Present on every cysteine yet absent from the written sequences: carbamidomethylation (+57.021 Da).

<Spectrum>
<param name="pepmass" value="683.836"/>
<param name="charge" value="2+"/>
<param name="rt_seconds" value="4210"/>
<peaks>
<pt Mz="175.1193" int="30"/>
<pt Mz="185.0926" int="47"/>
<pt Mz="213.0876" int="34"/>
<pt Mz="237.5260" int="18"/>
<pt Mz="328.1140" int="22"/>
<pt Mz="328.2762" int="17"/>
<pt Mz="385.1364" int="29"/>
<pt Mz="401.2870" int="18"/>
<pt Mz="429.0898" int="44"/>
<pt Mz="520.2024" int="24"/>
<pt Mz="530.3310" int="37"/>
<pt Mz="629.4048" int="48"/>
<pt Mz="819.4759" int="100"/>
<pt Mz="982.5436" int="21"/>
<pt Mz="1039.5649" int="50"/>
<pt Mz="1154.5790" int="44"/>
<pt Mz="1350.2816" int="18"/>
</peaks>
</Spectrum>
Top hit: DPDGYW(kyn)VELIR
Match confidence: 0.90
Monoisotopic mass: 1365.6565 Da | Matched intensity: 80% | Bonds covered: 8 of 10 | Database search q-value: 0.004 | Residues whose order the peaks leave open: D1-P2
Fragment annotation:
- 175.1193: y1 +R
- 401.2870: y3 +LI
- 530.3310: y4 +E
- 629.4048: y5 +V
- 819.4759: y6 +W(kyn)
- 982.5436: y7 +Y
- 1039.5649: y8 +G
- 1154.5790: y9 +D
- 213.0876: b2 +DP
- 328.1140: b3 +D
- 385.1364: b4 +G
- 185.0926: a2

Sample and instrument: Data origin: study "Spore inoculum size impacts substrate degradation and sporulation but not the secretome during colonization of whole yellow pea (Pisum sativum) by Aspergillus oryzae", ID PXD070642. The study's record names Lathyrus oleraceus and Aspergillus oryzae RIB40. Sample conditions: material: aqueous extract of colonized pea; time: 7 days; medium: whole yellow pea (solid-state fermentation). Protein digestion was performed with trypsin. Acquired on Orbitrap Exploris 480.